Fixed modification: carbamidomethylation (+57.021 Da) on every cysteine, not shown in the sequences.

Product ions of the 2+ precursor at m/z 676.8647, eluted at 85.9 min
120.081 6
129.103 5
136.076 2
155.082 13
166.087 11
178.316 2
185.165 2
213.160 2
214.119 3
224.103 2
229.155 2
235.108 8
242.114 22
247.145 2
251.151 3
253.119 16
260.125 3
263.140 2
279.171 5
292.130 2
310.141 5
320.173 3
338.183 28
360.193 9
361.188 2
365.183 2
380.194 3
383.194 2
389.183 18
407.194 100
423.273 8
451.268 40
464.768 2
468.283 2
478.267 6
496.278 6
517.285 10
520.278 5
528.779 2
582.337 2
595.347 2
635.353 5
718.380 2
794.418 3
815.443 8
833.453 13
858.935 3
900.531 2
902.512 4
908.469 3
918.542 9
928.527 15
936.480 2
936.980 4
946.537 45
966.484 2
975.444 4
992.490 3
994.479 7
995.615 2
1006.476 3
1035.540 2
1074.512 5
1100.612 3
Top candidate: VTHIPSPTLPGSF - 99%
Modified residues: none; Share of listed intensity explained: 77%; Bonds covered: 8 of 12; From protein: Protocadherin Fat 4 (FAT4, Q6V0I7); Protein's organism: Homo sapiens; Observed mass: 1351.715 Da
Fragment ions:
120.081 6 immonium F
129.103 5 unassigned
136.076 2 unassigned
155.082 13 int PG
166.087 11 y1
178.316 2 unassigned
185.165 2 unassigned
213.160 2 unassigned
214.119 3 unassigned
224.103 2 int PGS-H2O
229.155 2 unassigned
235.108 8 y2-H2O
242.114 22 int PGS
247.145 2 unassigned
251.151 3 int HI
253.119 16 y2
260.125 3 unassigned
263.140 2 unassigned
279.171 5 unassigned
292.130 2 y3-H2O
310.141 5 y3
320.173 3 b3-H2O
338.183 28 b3
360.193 9 unassigned
361.188 2 unassigned
365.183 2 unassigned
380.194 3 unassigned
383.194 2 int PSPT
389.183 18 y4-H2O
407.194 100 y4
423.273 8 a4
451.268 40 b4
464.768 2 b9-H2O^2
468.283 2 unassigned
478.267 6 unassigned
496.278 6 int PSPTL
517.285 10 unassigned
520.278 5 y5
528.779 2 unassigned
582.337 2 unassigned
595.347 2 unassigned
635.353 5 b6
718.380 2 y7
794.418 3 unassigned
815.443 8 b8-H2O
833.453 13 b8
858.935 3 unassigned
900.531 2 unassigned
902.512 4 unassigned
908.469 3 unassigned
918.542 9 a9
928.527 15 b9-H2O
936.480 2 unassigned
936.980 4 unassigned
946.537 45 b9
966.484 2 unassigned
975.444 4 unassigned
992.490 3 unassigned
994.479 7 unassigned
995.615 2 unassigned
1006.476 3 unassigned
1035.540 2 unassigned
1074.512 5 unassigned
1100.612 3 b11

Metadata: The sample originates from Homo sapiens. Conditions of this sample: method: Orbitrap Fusion Lumos, chymotrypsin digest, EThcD. The proteins underwent chymotrypsin digestion. Fragmented by HCD.